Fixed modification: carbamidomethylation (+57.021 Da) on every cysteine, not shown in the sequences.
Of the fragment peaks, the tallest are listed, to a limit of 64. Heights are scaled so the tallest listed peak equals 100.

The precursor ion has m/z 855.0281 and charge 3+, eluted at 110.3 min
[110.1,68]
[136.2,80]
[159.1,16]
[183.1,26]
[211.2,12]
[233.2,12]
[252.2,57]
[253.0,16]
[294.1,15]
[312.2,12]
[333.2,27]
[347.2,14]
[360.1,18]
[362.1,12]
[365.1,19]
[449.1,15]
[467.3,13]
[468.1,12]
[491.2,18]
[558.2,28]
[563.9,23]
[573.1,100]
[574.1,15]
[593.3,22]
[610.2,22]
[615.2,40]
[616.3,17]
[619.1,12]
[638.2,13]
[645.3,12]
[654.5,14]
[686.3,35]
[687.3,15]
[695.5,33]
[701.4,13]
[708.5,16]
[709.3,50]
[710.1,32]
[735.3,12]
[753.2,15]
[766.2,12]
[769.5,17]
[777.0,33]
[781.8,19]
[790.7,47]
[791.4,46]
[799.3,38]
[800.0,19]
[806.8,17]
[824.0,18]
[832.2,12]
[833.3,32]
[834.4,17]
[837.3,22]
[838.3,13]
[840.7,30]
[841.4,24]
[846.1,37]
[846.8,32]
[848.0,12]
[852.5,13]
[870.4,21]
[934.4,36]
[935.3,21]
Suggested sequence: MTEEFDEDSGDYPLTM[Oxidation]AGPQWK - near certain
PTMs: oxidation on M16
Formula: C111H159N25O41S2
Monoisotopic mass: 2562.0567 Da
Mass error: +2.3 ppm
Protein match: Cohesin subunit SA-2 (Stag2, O35638)
Protein positions: 148-169
Protein's organism: Mus musculus
Neutral mass: 2562.062 Da
Stretches of unproven order: M1-T2, D8-D11, Y12-L14, P19-Q20, W21-K22
Peak annotations:
[110.1,68] <n/a>
[136.2,80] <Imm-Y>
[159.1,16] <Imm-W>
[183.1,26] <n/a>
[211.2,12] <n/a>
[233.2,12] <b2>
[252.2,57] <n/a>
[253.0,16] <n/a>
[294.1,15] <n/a>
[312.2,12] <n/a>
[333.2,27] <y2>
[347.2,14] <n/a>
[360.1,18] <n/a>
[362.1,12] <b3>
[365.1,19] <n/a>
[449.1,15] <n/a>
[467.3,13] <n/a>
[468.1,12] <n/a>
[491.2,18] <b4>
[558.2,28] <y4>
[563.9,23] <n/a>
[573.1,100] <n/a>
[574.1,15] <n/a>
[593.3,22] <n/a>
[610.2,22] <a5>
[615.2,40] <y5>
[616.3,17] <y5 13C>
[619.1,12] <n/a>
[638.2,13] <b5>
[645.3,12] <n/a>
[654.5,14] <y11++>
[686.3,35] <y6>
[687.3,15] <y6 13C>
[695.5,33] <n/a>
[701.4,13] <b12-H2O++>
[708.5,16] <n/a>
[709.3,50] <n/a>
[710.1,32] <n/a>
[735.3,12] <n/a>
[753.2,15] <b6>
[766.2,12] <n/a>
[769.5,17] <n/a>
[777.0,33] <n/a>
[781.8,19] <n/a>
[790.7,47] <n/a>
[791.4,46] <n/a>
[799.3,38] <n/a>
[800.0,19] <n/a>
[806.8,17] <n/a>
[824.0,18] <n/a>
[832.2,12] <n/a>
[833.3,32] <y7>
[834.4,17] <y7 13C>
[837.3,22] <n/a>
[838.3,13] <n/a>
[840.7,30] <n/a>
[841.4,24] <y15++>
[846.1,37] <n/a>
[846.8,32] <n/a>
[848.0,12] <n/a>
[852.5,13] <n/a>
[870.4,21] <n/a>
[934.4,36] <y8>
[935.3,21] <y8 13C>

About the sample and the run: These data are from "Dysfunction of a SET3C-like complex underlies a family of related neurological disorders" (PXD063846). Sample: Mus musculus. The sample: material: cells; treatment: bait: wild-type EGFP-ANKRD11. The sample was digested using trypsin. Method used for fragmentation: HCD. Fragment m/z values are accurate only to about 0.5.